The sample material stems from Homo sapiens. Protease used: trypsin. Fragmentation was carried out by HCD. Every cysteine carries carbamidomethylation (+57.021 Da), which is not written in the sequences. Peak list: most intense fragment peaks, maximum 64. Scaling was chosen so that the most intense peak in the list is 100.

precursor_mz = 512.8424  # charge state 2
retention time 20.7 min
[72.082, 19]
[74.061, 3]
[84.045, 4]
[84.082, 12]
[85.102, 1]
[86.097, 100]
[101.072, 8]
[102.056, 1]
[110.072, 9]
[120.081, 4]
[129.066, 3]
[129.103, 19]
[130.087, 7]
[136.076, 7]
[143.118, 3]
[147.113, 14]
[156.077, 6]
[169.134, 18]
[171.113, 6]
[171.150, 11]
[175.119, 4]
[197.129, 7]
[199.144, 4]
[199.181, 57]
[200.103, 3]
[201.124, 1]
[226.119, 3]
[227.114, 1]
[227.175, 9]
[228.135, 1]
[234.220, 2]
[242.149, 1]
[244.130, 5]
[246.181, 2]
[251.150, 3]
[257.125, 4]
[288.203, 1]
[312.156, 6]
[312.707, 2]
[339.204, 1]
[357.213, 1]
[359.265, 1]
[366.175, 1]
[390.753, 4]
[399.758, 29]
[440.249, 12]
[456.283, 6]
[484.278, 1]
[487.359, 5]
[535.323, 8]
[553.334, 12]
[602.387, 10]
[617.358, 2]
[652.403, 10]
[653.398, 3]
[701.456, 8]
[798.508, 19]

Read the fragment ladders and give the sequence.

The neutral mass is 1023.670 Da for the 2+ precursor at m/z 512.8424.

y series (read from the C-terminus; start 19.018, water plus a proton):
y1 147.113: +128.095 = K
y2 246.181: +99.068 = V
y3 359.265: +113.084 = L/I
y4 487.359: +128.094 = K
y5 602.387: +115.028 = D
y6 701.456: +99.069 = V
y7 798.508: +97.052 = P
Whole peptide (MH+) minus the last y ion: 226.17 = maybe L/I + L/I

What the steps support is [226.17 Da]PVDKLVK; they leave the rest open. Leu and Ile weigh the same, so both are written L.

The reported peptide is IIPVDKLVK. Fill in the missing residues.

Gap 226.17 -> II (226.168)
Calculated mass 1023.669 Da; observed 1023.670 Da.

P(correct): 0.99
Fragment ions:
y(1): 147.113
y(2): 246.181
y(3): 359.265
y(4): 487.359
y(5): 602.387
y(6): 701.456
y(7): 798.508
y(7) 2+: 399.758
b(2): 227.175
y(1)-H2O: 129.103
y(1)-NH3: 130.087
y(7)-H2O 2+: 390.753
a(2): 199.181
int. PV-CO: 169.134
int. PV: 197.129
int. DK: 244.130
int. PVD: 312.156
int. DKL: 357.213
int. PVDK: 440.249
int. VDKL: 456.283
int. PVDKL: 553.334
int. PVDKLV: 652.403
V immonium: 72.082
K-NH3 immonium: 84.082
L/I immonium: 86.097